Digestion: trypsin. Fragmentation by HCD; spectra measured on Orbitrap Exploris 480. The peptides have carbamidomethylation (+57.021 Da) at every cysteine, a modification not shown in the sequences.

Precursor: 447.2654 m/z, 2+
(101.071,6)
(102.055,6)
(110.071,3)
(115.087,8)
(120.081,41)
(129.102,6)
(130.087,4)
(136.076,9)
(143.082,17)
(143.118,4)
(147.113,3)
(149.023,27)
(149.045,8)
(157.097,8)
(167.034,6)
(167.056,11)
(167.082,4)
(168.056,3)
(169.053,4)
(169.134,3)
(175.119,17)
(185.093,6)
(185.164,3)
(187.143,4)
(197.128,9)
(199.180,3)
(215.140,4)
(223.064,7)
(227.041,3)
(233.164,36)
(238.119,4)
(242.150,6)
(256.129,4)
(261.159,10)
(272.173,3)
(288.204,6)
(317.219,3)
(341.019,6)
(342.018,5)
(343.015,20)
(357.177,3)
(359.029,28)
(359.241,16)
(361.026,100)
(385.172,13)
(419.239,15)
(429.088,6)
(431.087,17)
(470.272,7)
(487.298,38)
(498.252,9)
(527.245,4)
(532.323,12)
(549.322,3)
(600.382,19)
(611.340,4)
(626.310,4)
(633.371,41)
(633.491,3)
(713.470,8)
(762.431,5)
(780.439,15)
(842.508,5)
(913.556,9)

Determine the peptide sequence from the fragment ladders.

With m/z 447.2654 and charge 2+, the precursor has a neutral mass of 892.516 Da.

Reading the y ions from the C-terminus, with water plus a proton (19.018) as the start:
y1 175.119: +156.101 = R
y2 272.173: +97.054 = P
y3 419.239: +147.066 = F
y4 532.323: +113.084 = L/I
y5 633.371: +101.048 = T
y6 780.439: +147.068 = F
From the last y ion to the intact peptide (MH+): 113.08 = L/I

The matching sequence is IFTLFPR, which has a calculated mass of 892.517 Da. The masses do not tell L from I, so that choice is not read from the ladders.

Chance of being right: 0.98
What each peak is: 175.119 y1 +R | 272.173 y2 +P | 419.239 y3 +F | 532.323 y4 +L | 633.371 y5 +T | 780.439 y6 +F | 261.159 b2 +IF | 762.431 y6-H2O | 233.164 a2 | 120.081 immonium F
Looks chimeric with: AAVPSAELLQAIR (3+, m/z 446.93): 143.082 b2 | 242.150 b3 | 288.204 y2 | 359.241 y3 | 487.298 y4 | 600.382 y5 | 626.310 b7 | 713.470 y6 | 842.508 y7